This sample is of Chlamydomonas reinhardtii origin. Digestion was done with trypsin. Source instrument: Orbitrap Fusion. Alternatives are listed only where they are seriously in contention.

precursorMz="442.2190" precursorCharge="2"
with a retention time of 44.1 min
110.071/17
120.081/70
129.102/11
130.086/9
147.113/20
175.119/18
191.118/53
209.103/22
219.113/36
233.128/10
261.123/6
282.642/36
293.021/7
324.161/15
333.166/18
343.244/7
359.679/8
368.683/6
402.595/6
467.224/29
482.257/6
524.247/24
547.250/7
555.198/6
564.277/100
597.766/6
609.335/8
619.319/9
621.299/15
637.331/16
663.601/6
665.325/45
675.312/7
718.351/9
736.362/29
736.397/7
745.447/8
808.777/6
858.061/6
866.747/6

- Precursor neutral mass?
  A neutral mass of 882.423 Da follows from (m/z − 1.00728) × 2.

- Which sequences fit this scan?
  1. FATPYER (prob. 99%)

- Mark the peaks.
  175.119 y1 | 467.224 y3 | 564.277 y4 | 282.642 y4^2 | 665.325 y5 | 333.166 y5^2 | 736.362 y6 | 368.683 y6^2 | 219.113 b2 | 547.250 y4-17 | 324.161 y5-18^2 | 718.351 y6-18 | 359.679 y6-18^2 | 191.118 a2 | 233.128 internal PY-28 | 261.123 internal PY | 120.081 imm. F

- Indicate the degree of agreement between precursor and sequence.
  The error is -0.1 ppm, given a calculated m/z of 442.2191.

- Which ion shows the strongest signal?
  Ion: y4. m/z: 564.277. Corresponds to the last 4 residues (PYER), charge 1+.